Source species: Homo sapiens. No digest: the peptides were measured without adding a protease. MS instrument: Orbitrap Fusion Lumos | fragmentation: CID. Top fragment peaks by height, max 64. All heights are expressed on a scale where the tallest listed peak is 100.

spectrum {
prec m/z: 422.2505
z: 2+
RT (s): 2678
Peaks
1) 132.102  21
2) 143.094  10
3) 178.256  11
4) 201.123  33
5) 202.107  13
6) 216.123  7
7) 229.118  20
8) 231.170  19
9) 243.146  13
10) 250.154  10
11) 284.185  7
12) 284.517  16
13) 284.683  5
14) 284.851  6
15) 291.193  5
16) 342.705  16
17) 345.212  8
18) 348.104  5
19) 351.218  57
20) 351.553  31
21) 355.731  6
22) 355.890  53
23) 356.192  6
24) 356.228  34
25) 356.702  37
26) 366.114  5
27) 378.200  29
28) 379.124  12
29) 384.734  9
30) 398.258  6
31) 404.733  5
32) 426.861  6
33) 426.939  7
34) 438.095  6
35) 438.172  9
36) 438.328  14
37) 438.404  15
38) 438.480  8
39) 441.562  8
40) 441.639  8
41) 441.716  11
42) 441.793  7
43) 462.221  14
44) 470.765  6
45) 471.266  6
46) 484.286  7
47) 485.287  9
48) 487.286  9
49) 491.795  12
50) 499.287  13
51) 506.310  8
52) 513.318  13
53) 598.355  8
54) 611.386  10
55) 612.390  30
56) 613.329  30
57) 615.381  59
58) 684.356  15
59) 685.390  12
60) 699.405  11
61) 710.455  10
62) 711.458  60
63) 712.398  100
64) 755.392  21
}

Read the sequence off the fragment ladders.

Precursor record: m/z 422.2505 | charge 2+ | neutral mass 842.486 Da.

y ladder (C-terminus first), start = water + proton (19.018):
y1 132.102: +113.084 = L/I
y2 231.170: +99.068 = V
y3 345.212: +114.042 = N
y5 487.286: +142.074 = maybe A + A
y6 615.381: +128.095 = K
End of the y ladder to MH+: 228.11 = a gap, perhaps D + L/I, or E + V, or M + P

b ions: N-terminus first, starting mass one proton (1.007):
b2 229.118: +228.111 = a gap, perhaps D + L/I, or E + V, or M + P
b? 499.287: +270.169 = unidentified residues
b? 613.329: +114.042 = N
b? 712.398: +99.069 = V
Interval from the last b ion to the full peptide (MH+ less H2O): 113.09 = L/I

Combined: <228.111>K<142.074>NVL. These steps give only the mass of each gap. Leu and Ile weigh the same, so both are written L.

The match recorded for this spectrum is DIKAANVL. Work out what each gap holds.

DI accounts for the 228.111 gap (calc. 228.111).
AA accounts for the 142.074 gap (calc. 142.074).
The peptide's calculated mass is 842.486 Da.

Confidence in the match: probable, 95%
Peak annotations: y1 (132.102), y2 (231.170), y3 (345.212), y5 (487.286), y6 (615.381), b2 (229.118), b5 (499.287), b6 (613.329), b7 (712.398), b7²⁺ (356.702), y6-NH3 (598.355), a2 (201.123), internal AANV (356.192)